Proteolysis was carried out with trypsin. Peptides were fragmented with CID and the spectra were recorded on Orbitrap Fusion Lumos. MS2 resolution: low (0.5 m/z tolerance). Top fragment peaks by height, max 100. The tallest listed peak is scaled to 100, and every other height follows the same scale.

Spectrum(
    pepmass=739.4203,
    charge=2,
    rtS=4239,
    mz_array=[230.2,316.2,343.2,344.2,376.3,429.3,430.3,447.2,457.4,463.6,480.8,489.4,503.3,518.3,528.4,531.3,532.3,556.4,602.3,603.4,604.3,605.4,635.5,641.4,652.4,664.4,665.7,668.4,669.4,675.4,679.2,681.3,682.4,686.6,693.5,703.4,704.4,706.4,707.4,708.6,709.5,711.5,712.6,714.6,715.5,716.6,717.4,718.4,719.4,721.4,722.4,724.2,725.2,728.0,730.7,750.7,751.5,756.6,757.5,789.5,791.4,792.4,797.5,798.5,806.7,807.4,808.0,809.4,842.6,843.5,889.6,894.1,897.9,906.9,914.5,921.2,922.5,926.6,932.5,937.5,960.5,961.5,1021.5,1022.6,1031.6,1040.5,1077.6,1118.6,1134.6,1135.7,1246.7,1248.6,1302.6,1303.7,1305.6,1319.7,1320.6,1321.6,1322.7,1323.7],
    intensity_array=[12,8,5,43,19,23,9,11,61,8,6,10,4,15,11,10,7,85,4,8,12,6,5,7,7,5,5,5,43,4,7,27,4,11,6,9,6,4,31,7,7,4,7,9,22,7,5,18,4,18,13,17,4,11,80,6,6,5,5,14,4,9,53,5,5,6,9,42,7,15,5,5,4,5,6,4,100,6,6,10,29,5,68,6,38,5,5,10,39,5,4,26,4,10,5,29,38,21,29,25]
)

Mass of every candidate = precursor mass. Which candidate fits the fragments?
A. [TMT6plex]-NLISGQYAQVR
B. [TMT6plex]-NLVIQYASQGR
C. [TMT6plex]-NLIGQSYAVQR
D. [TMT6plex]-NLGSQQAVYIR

B. b and y ions that find a matching peak: 7 for A, 17 for B, 6 for C and 5 for D.

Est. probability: 99%
Peak identities: 316.2 -> a_1; 343.2 -> y_3-17; 344.2 -> b_1; 429.3 -> a_2; 447.2 -> y_4; 457.4 -> b_2; 518.3 -> y_5; 528.4 -> a_3; 556.4 -> b_3; 641.4 -> a_4; 652.4 -> b_4-17; 664.4 -> y_6-17; 669.4 -> b_4; 681.3 -> y_6; 682.4 -> y_6+i; 730.7 -> p-18^2; 791.4 -> y_7-18; 792.4 -> y_7-17; 797.5 -> b_5; 798.5 -> b_5+i; 809.4 -> y_7; 922.5 -> y_8; 932.5 -> a_6; 960.5 -> b_6; 961.5 -> b_6+i; 1021.5 -> y_9; 1022.6 -> y_9+i; 1031.6 -> b_7; 1118.6 -> b_8; 1134.6 -> y_10; 1135.7 -> y_10+i; 1246.7 -> b_9; 1303.7 -> b_10